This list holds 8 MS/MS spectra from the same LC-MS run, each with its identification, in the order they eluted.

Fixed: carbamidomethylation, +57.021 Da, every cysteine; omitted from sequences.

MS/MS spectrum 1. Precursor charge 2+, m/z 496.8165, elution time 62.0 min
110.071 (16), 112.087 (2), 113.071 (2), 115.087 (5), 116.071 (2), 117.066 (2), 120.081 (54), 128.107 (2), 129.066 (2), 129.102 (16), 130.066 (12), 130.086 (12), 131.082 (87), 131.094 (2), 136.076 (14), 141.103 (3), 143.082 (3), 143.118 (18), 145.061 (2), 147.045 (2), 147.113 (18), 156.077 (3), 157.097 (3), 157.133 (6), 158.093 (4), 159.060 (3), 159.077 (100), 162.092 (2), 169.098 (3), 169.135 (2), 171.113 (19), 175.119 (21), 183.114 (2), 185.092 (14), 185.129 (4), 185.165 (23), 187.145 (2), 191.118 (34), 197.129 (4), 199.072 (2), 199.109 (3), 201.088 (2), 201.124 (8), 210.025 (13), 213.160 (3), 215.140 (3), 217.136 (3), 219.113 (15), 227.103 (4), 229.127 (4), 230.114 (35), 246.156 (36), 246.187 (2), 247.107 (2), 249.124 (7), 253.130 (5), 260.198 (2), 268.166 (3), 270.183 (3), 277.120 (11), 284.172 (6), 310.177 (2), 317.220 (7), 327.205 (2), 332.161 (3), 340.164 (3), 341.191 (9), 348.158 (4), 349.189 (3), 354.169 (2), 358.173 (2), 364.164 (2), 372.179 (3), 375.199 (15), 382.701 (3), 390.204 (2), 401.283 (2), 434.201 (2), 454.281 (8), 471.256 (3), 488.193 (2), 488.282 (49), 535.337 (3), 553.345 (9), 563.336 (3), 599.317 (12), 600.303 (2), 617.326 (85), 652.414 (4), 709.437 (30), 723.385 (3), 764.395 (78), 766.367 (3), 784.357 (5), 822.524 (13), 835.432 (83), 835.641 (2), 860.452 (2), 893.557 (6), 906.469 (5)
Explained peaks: y1 147.113, y2 284.172, y3 341.191, y4 454.281, y5 553.345, y6 652.414, y7 709.437, y8 822.524, y9 893.557, b2 171.113, y1-H2O 129.102, y1-NH3 130.086, a2 143.118, Imm-H 110.071
Candidate peptides:
#1 VAIGVVIGHK (90%)
Modifications: none | Residues whose order the peaks leave open: none
Looks chimeric with: SAAFELEAR/2 at m/z 497.25, with b2 159.077, y1 175.119, b3 230.114, y2 246.156, y3 375.199, y4 488.282, y5 617.326, y6 764.395, y7 835.432, y8 906.469

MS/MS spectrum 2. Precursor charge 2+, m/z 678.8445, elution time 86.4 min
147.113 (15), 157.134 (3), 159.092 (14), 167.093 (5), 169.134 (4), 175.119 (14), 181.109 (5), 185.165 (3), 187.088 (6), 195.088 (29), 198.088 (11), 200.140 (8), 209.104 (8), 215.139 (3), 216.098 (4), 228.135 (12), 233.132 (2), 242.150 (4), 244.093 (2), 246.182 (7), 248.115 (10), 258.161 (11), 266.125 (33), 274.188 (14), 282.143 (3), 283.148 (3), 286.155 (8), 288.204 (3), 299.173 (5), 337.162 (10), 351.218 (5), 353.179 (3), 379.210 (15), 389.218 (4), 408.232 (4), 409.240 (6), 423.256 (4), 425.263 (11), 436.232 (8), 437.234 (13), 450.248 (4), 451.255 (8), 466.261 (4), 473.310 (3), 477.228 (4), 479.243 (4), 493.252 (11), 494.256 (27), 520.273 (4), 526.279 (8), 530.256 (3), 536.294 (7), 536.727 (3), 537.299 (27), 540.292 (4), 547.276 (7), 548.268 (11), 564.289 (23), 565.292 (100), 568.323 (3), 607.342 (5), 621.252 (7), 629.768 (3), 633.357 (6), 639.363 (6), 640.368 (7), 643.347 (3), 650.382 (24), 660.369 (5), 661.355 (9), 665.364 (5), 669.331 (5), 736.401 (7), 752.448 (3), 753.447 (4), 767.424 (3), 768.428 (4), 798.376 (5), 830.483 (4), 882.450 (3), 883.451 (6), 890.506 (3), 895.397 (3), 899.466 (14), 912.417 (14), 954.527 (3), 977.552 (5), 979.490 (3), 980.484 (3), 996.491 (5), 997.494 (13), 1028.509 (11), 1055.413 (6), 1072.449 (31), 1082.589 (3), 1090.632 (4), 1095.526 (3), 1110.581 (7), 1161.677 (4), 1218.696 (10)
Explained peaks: y1 175.119, y2 274.188, y3 389.218, y5 665.364, y6 736.401, y7 899.466, y8 1028.509, b3 216.098, b3-H2O 198.088
Candidate peptides:
#1 GSALEYAYIDVR (90%)
Modifications: none | Residues whose order the peaks leave open: G1-A3, Y8-I9

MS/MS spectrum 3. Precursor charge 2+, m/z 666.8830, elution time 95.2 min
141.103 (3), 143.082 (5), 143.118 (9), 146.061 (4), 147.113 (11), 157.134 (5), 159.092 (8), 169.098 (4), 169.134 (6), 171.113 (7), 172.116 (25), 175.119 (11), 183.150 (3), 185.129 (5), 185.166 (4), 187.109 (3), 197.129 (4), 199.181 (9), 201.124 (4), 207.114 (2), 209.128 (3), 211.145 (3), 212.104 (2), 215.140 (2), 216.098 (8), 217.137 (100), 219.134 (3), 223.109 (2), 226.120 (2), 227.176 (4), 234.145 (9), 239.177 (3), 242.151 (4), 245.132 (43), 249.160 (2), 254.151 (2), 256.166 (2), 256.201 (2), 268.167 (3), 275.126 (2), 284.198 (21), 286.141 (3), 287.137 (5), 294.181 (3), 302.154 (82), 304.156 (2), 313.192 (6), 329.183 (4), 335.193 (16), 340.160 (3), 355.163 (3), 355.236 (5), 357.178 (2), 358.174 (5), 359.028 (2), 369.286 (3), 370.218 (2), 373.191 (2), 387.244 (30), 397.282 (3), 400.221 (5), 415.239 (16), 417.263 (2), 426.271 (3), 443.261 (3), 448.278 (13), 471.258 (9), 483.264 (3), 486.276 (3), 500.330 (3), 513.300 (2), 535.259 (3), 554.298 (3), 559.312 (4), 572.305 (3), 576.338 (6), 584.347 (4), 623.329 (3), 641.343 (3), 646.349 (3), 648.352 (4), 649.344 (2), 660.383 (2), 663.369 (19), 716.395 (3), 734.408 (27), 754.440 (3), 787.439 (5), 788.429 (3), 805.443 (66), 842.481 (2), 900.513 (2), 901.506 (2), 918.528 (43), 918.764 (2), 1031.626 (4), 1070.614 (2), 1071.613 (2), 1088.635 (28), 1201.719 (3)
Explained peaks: y1 147.113, y2 234.145, y3 335.193, y4 448.278, y5 576.338, y6 663.369, y7 734.408, y8 805.443, y9 918.528, y11 1088.635, y12 1201.719, b2 245.132, b3 302.154, b4 415.239, y5-NH3 559.312, y6-NH3 646.349, y7-H2O 716.395, y8-H2O 787.439, y9-H2O 900.513, y9-NH3 901.506, y11-H2O 1070.614, y11-NH3 1071.613, a2 217.137, a4 387.244, internal-AA 143.082, internal-LG-CO 143.118, internal-IA-CO 157.134, internal-LG 171.113, internal-IA 185.129, internal-LT-H2O 197.129, internal-LI-CO 199.181, internal-LT 215.140, internal-SQ 216.098, internal-LI 227.176, internal-QL 242.151, internal-IAA 256.166, internal-LGL 284.198, internal-ASQ 287.137, internal-SQL 329.183, internal-GLIA 355.236, internal-AASQ 358.174, internal-LGLI 397.282, internal-ASQL 400.221
Candidate peptides:
#1 MLGLIAASQLTSK (99%)
Modifications: none | Residues whose order the peaks leave open: none

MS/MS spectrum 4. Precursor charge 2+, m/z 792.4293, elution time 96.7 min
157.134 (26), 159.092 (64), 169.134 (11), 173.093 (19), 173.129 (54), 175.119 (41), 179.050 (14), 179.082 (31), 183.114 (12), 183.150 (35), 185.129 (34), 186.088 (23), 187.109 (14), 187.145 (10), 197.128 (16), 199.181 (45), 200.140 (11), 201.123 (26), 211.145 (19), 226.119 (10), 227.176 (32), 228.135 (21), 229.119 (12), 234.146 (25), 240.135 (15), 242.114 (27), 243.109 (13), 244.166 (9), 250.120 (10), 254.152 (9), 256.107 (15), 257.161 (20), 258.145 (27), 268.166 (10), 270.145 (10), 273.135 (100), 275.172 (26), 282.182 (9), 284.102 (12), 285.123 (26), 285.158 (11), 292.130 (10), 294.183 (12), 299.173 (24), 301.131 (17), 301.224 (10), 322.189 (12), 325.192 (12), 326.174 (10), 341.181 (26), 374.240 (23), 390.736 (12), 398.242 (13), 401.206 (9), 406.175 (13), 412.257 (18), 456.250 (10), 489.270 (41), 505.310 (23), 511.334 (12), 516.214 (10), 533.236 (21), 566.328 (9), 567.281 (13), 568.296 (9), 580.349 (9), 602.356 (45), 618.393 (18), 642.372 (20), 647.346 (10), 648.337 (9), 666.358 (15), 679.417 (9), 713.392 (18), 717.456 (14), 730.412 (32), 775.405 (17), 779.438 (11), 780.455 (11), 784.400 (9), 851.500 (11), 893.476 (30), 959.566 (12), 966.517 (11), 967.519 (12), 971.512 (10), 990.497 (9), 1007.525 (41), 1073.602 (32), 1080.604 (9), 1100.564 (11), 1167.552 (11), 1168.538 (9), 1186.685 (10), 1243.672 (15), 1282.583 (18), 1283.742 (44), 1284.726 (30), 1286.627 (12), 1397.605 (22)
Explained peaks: y2 234.146, y6 618.393, y7 717.456, y9 959.566, y10 1073.602, y11 1186.685, y12 1283.742, y12++ 642.372, b2 301.131, b2-NH3 284.102, a2 273.135, Imm-W 159.092
Candidate peptides:
#1 NWPLNNQVIGTLSK (99%)
Modifications: none | Residues whose order the peaks leave open: N1-W2, N6-Q7, I9-L12, S13-K14
Looks chimeric with: LLGQVSVTALDNCNYQLDVQK/3 at m/z 793.41, with b2 227.176, y2 275.172, y3 374.240, b4 412.257, y4 489.270, y5 602.356, y6 730.412, y7 893.476, y8 1007.525, y9 1167.552

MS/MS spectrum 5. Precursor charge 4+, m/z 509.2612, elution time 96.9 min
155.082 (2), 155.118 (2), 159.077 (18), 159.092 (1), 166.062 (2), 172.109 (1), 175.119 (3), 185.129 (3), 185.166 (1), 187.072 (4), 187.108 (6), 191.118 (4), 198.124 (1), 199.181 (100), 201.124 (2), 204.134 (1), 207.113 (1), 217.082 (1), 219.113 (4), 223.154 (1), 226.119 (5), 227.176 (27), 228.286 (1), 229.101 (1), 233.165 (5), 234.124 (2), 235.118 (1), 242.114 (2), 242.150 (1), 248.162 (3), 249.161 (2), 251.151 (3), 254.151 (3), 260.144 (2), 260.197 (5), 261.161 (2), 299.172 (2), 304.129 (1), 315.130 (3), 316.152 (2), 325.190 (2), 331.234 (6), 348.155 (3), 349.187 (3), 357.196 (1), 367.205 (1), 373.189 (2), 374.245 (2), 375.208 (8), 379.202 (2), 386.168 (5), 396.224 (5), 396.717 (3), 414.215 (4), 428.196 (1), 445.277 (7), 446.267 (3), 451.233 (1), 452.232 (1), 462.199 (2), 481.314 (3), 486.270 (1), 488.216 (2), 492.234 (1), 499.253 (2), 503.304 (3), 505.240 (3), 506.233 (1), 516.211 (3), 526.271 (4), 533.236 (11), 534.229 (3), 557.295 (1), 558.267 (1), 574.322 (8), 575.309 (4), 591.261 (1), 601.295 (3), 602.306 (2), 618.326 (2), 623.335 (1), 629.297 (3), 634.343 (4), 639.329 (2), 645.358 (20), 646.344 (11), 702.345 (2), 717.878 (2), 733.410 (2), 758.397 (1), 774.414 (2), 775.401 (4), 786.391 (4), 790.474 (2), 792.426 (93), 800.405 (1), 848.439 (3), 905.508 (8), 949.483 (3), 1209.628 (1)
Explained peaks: y3 375.208, y4 503.304, y5 634.343, y6 733.410, y6++ 367.205, y7 848.439, y8 949.483, y10 1209.628, y12++ 717.878, b2 187.072, y2-H2O 260.144, y3-H2O 357.196, y4-NH3 486.270, a2 159.077
Candidate peptides:
#1 DAYIHPQFLTDVMKPMK (90%)
Modifications: none | Residues whose order the peaks leave open: D1-A2, Y3-H5, P6-Q7, F8-L9, P15-K17
Looks chimeric with: LIFAENAIK/2 at m/z 509.80, with b2 227.176, y2 260.197, y3 331.234, b3 374.245, y4 445.277, b5 574.322, y6 645.358, y7 792.426, y8 905.508

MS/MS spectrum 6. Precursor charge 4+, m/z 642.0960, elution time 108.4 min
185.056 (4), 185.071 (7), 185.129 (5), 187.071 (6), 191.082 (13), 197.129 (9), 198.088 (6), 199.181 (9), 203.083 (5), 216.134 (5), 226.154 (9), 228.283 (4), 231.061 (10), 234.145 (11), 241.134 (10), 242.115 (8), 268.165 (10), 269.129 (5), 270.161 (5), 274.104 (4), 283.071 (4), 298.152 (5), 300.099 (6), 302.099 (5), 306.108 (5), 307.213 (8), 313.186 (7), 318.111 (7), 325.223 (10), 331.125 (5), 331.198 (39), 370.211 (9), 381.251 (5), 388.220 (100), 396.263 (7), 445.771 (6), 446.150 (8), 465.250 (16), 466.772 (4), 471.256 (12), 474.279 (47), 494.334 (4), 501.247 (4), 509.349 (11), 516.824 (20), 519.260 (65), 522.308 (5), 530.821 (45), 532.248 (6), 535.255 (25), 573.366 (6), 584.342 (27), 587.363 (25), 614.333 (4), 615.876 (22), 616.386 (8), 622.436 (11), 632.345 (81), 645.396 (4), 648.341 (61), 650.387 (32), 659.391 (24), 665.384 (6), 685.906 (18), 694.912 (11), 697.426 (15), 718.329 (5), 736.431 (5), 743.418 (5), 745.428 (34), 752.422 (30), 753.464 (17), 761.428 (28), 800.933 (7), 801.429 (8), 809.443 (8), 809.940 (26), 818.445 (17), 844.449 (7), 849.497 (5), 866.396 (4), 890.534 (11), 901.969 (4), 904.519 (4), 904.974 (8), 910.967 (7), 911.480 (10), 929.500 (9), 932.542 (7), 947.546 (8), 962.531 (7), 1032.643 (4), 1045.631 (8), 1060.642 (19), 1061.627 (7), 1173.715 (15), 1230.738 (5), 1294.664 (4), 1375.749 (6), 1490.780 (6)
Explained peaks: y2 234.145, y3 331.198, y4 388.220, y5 535.255, y6 648.341, y7 761.428, b2 226.154, b3 325.223, b4 396.263, b5 509.349, b6 622.436, b7 753.464, b8 890.534, b8++ 445.771, b9 947.546, b9++ 474.279, b10 1060.642, b10++ 530.821, b11 1173.715, b11++ 587.363, b12 1230.738, b12++ 615.876, b13++ 659.391, b14++ 694.912, b15++ 752.422, b16++ 809.940, y2-H2O 216.134, y3-H2O 313.186, y4-H2O 370.211, y5-CH4SO 471.256, y6-CH4SO 584.342, y7-CH4SO 697.426, y7-H2O 743.418, y8-H2O 929.500, y8-H2O++ 465.250, b3-H2O 307.213, b7-NH3 736.431, b10-NH3++ 522.308, b13-H2O++ 650.387, b14-H2O++ 685.906, b16-H2O++ 800.933, b16-NH3++ 801.429, a10 1032.643, internal-AL 185.129, internal-AD 187.071, internal-PV 197.129, internal-DD 231.061, internal-GPS 242.115, internal-PVA 268.165, internal-SAD 274.104, internal-ADD 302.099, internal-GSAD 331.125, internal-PVAL 381.251, internal-PVALL 494.334
Candidate peptides:
#1 KPVALLMHGLLGSADDWLLM[+15.9949]GPSK (85%)
#2 KPVALLMHGLLGSADDW[+15.9949]LLMGPSK (10%)
Modifications: oxidation on M20 | Residues whose order the peaks leave open: K1-P2, S23-K24

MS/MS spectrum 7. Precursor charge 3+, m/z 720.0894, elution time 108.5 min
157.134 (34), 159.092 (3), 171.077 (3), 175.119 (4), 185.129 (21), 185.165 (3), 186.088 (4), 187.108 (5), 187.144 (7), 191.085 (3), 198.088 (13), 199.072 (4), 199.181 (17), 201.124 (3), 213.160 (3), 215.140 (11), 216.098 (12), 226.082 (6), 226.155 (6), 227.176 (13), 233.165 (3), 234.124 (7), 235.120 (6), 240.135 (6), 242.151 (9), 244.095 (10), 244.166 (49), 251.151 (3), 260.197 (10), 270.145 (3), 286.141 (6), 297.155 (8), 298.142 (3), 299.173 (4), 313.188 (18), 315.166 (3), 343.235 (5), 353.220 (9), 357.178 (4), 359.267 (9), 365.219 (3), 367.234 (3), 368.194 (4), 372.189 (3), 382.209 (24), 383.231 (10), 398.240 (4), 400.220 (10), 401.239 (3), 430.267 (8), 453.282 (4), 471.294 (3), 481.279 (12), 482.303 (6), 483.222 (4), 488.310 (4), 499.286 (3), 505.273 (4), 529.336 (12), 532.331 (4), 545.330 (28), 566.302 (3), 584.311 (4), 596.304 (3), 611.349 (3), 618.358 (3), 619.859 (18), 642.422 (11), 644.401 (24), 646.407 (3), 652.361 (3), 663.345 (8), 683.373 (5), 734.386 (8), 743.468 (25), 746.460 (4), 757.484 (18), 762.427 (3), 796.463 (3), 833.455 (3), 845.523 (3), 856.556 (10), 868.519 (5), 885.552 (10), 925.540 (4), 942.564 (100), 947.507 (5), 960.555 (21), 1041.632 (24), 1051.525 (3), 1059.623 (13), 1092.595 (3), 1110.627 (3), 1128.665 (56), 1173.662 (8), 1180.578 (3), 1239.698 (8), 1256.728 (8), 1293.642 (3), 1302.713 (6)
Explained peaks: y2 244.166, y3 343.235, y4 430.267, y5 529.336, y6 642.422, y7 743.468, y8 856.556, b2 227.176, b5 532.331, b7 746.460, b8 845.523, b9 960.555, b10 1059.623, b11 1173.662, b12 1302.713, y2-H2O 226.155, a2 199.181, internal-NEL 357.178, internal-VSVP 383.231, internal-TIVS 401.239, internal-PHITVD 663.345
Candidate peptides:
#1 LLAPHITVDVNELTIVSVPK (99%)
Modifications: none | Residues whose order the peaks leave open: A3-H5, I6-T7, P19-K20
Looks chimeric with: NFELNIHLEGNFDLTGATR/3 at m/z 721.03, with y1 175.119, y5 505.273, y6 618.358, y10 1051.525, y12 1293.642

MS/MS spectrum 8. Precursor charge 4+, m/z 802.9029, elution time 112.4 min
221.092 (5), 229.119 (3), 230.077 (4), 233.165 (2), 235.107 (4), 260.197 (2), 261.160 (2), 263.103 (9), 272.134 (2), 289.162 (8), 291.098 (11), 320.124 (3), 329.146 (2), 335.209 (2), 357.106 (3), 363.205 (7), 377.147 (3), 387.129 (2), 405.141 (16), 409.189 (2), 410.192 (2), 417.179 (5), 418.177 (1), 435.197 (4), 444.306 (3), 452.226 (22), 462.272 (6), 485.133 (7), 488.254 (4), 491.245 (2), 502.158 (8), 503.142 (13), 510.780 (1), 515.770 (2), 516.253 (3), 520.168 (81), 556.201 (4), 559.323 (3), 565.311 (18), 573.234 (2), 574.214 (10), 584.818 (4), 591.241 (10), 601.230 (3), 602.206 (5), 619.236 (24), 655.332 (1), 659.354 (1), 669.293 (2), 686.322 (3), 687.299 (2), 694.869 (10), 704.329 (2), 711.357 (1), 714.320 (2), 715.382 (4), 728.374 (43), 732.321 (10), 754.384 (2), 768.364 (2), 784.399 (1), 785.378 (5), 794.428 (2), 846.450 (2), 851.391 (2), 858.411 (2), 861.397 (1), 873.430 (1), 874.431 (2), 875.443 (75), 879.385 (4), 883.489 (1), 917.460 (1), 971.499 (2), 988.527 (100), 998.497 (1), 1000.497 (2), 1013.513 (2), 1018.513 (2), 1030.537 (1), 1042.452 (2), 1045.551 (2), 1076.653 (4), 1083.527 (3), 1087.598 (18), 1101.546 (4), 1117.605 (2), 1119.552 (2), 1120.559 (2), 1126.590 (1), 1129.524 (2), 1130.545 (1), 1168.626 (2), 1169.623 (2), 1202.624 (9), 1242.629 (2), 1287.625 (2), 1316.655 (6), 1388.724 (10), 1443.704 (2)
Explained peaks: y2 260.197, y7 883.489, y8++ 510.780, y9 1117.605, y12 1388.724, y12++ 694.869, y15++ 846.450, b2 229.119, b6 754.384, b7 917.460, b8 1018.513, b9 1119.552, b14++ 861.397, b8-H2O 1000.497, b9-H2O 1101.546, b10-H2O 1287.625, b9 isotope 1120.559
Candidate peptides:
#1 EVIQFHYTTWPDFGVPSSPHAFLEYLK (90%)
Modifications: none | Residues whose order the peaks leave open: E1-V2, I3-H6, W10-D12, F13-G14, P16-S18, A21-Y25, L26-K27

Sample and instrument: The biological material was derived from Bombyx mori. Sample conditions: material: whole animal; time: egg, freshly laid (white); stage: egg. Protein cleavage by trypsin. The fragmentation method was HCD, and the measurements were made on Orbitrap Exploris 480.